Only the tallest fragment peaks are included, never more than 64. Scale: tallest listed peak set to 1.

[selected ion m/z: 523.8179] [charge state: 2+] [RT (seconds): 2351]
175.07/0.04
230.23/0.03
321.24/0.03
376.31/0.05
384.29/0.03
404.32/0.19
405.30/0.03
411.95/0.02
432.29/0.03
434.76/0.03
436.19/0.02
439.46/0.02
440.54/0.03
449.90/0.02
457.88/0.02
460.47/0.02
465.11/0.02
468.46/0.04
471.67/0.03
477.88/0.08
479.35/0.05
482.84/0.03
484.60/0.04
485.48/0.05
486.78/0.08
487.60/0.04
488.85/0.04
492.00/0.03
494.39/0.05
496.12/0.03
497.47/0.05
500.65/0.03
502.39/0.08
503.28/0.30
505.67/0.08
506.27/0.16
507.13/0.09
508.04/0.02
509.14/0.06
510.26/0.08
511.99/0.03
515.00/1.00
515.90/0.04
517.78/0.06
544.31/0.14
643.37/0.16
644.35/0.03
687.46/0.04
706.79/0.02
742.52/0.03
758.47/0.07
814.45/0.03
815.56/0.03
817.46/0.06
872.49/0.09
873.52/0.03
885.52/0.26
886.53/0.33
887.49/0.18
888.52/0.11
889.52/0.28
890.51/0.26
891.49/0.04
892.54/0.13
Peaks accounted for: y1+ +R = 175.07, y5+ = 544.31, y6+ +V = 643.37, b1+ +(tmtpro)-V = 404.32, b2+ +V = 503.28, b4+ +PS = 687.46, b5+ +A = 758.47, b6+ +N = 872.49, a1+ = 376.31, p-H2O++ = 515.00, b1+ iso1 = 405.30, y6+ iso1 = 644.35, b6+ iso1 = 873.52
Peptide matches:
- (tmtpro)-VVPSANR | 0.90
Calculated mass: 1045.6205 Da
Precursor neutral mass: 1045.621 Da
Residues whose order the peaks leave open: P3-S4

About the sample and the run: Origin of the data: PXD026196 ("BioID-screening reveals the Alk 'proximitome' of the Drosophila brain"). The sample was obtained from Drosophila melanogaster. Conditions of this sample: material: larval brain; extract: streptavidin pull-down of biotinylated proteins. Proteins were subjected to digestion with trypsin. Instrument used: Orbitrap Fusion Lumos. Fragmentation used: CID. Fragment masses are of low resolution, good to about 0.5 m/z.